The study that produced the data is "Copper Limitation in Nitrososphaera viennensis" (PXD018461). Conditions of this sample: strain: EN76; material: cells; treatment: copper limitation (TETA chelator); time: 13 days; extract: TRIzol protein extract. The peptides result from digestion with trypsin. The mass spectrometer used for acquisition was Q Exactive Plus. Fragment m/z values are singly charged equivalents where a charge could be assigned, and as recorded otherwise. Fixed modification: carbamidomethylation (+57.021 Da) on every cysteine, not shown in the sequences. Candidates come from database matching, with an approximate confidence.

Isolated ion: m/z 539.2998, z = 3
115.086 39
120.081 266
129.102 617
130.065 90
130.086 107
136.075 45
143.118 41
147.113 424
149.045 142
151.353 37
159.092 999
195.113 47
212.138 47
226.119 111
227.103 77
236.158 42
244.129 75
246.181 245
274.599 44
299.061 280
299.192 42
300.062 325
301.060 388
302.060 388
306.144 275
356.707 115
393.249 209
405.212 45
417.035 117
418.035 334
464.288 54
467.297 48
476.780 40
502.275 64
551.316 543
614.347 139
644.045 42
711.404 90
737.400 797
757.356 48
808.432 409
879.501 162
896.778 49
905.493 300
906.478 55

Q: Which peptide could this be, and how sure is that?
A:
#1 DKKIEPPAWSAFVK [near certain]

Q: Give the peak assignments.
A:
- 120.081: immonium F
- 129.102: y1-H2O
- 130.086: y1-NH3
- 147.113: y1
- 159.092: immonium W
- 195.113: int PP
- 226.119: b2-H2O
- 227.103: b2-NH3
- 244.129: b2
- 246.181: y2
- 306.144: int SAF
- 393.249: y3
- 405.212: int SAFV
- 464.288: y4
- 467.297: b4-H2O
- 551.316: y5
- 614.347: b5
- 711.404: b6
- 737.400: y6
- 808.432: y7
- 879.501: b8
- 905.493: y8

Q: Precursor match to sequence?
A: Using the theoretical m/z of 539.2996, one obtains an error of +0.4 ppm.

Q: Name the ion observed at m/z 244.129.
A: For m/z 244.129, the assignment is b2: the first 2 residues (DK), charge 1+.

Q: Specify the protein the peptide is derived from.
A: Small ribosomal subunit protein eS19 (rps19e, A0A060HNG4), residues 23 to 36.